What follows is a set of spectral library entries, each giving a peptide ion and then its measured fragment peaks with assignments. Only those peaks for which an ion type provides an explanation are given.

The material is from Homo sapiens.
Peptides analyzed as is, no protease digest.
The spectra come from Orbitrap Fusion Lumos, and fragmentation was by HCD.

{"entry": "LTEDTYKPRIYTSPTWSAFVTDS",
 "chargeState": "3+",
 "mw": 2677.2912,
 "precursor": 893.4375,
 "mzs": [120.081, 136.076, 159.092, 171.076, 187.144, 189.087, 197.129, 201.124, 203.066, 215.139, 217.082, 219.149, 221.076, 247.144, 304.113, 322.124, 326.170, 560.258, 723.321, 784.900, 874.951, 883.956, 976.988, 1011.501, 1020.500, 1047.020, 1056.026, 1129.558],
 "intensities": [100, 85, 38, 12, 17, 18, 16, 18, 19, 17, 57, 14, 26, 11, 27, 28, 13, 11, 12, 12, 17, 36, 13, 39, 19, 38, 47, 31],
 "ann": ["Imm-F", "Imm-Y", "Imm-W", "internal TS-H2O", "a2", "internal TS", "b2-H2O", "internal VT", "y2-H2O", "b2", "internal DT", "internal FV-CO", "y2", "internal FV", "y3-H2O", "y3", "b3-H2O", "b5", "b6", "b13^2+", "b15-H2O^2+", "b15^2+", "b16^2+", "b17-H2O^2+", "b17^2+", "b18-H2O^2+", "b18^2+", "b19^2+"]}
How sure: near certain